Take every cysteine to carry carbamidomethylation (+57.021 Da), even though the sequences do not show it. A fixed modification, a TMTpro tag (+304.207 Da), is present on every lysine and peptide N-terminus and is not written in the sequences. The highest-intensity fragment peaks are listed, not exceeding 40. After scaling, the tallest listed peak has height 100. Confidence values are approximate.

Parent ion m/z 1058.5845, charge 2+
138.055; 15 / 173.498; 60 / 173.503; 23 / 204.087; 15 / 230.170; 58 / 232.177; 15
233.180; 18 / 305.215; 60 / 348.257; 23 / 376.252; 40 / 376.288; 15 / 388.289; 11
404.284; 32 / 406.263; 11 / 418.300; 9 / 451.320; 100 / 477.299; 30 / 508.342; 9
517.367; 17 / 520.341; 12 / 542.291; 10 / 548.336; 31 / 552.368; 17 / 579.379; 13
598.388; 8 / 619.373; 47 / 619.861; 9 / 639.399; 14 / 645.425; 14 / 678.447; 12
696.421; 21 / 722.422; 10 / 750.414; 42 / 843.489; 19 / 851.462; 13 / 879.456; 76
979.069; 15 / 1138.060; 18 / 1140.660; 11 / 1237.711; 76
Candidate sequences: {"ATAAMEPPSLFGSTK": 0.99}
Modified residues: only the fixed ones
Formula: C82[13C]14H156N18[15N]4O28S
Cleavages seen: 12 of 14
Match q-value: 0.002
Protein match: Nuclear pore complex protein Nup50 (Nup50, O08587)
Taxon: Rattus norvegicus
Order not shown by the fragments: P8-L10
Annotation: 305.215 cleaved tag, 348.257 a1, 376.252 b1, 451.320 y1, 477.299 b2, 520.341 a3, 548.336 b3, 552.368 y2, 619.373 b4, 639.399 y3, 696.421 y4, 722.422 a5, 750.414 b5, 843.489 y5, 851.462 a6, 879.456 b6, 1140.660 y8, 1237.711 y9

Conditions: Origin (species): Rattus norvegicus. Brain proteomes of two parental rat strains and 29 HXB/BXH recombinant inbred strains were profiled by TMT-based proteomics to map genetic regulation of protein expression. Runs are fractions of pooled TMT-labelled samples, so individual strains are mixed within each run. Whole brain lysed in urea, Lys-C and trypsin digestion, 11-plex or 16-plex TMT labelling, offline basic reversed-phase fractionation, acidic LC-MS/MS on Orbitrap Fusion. Recorded for this sample: material: whole brain. The sample was digested using trypsin. MS instrument: Orbitrap Fusion | fragmentation: HCD.